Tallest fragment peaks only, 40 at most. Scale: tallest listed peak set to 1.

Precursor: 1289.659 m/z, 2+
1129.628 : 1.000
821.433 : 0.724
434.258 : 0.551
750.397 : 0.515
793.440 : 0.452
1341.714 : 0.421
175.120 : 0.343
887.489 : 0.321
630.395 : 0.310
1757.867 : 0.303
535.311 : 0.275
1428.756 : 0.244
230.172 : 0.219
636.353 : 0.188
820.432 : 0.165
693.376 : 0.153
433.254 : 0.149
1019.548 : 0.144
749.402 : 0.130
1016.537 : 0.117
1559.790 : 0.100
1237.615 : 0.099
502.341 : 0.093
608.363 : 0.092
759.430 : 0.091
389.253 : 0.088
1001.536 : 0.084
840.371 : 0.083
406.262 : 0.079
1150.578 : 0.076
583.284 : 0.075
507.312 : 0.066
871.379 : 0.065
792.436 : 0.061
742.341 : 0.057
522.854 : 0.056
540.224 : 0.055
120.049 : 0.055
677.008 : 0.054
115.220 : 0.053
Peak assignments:
175.120,y1 +R
389.253,y3 +TI
502.341,y4 +L
630.395,y5 +Q
759.430,y6 +E
887.489,y7 +Q
1016.537,y8 +E
1129.628,y9 +L
1341.714,y11 +PD
1428.756,y12 +S
1559.790,y13 +M
1757.867,y15 +PT
434.258,b1 +[TMTpro]-E
535.311,b2 +T
636.353,b3 +T
693.376,b4 +G
750.397,b5 +G
821.433,b6 +A
1019.548,b8 +PT
1150.578,b9 +M
1237.615,b10 +S
1001.536,b8-H2O
406.262,a1
507.312,a2
608.363,a3
793.440,a6
Top hit: [TMTpro]-ETTGGAPTMSPDLEQEQLTIR
ID confidence: 99%
Close rivals: nothing close
Mods: a TMTpro tag on the N-terminus | Explained intensity: 84% | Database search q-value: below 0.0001 | Source protein: Reticulon-3 (Rtn3, Q9ES97) | Organism: Mus musculus | Measured neutral mass: 2577.303 Da | Order not fixed by the main ion series: P7-T8, P11-D12, T19-I20

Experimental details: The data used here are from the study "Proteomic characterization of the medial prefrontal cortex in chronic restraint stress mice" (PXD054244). Sample origin: Mus musculus. The peptides come from proteins digested with trypsin. Run on Orbitrap Fusion Lumos.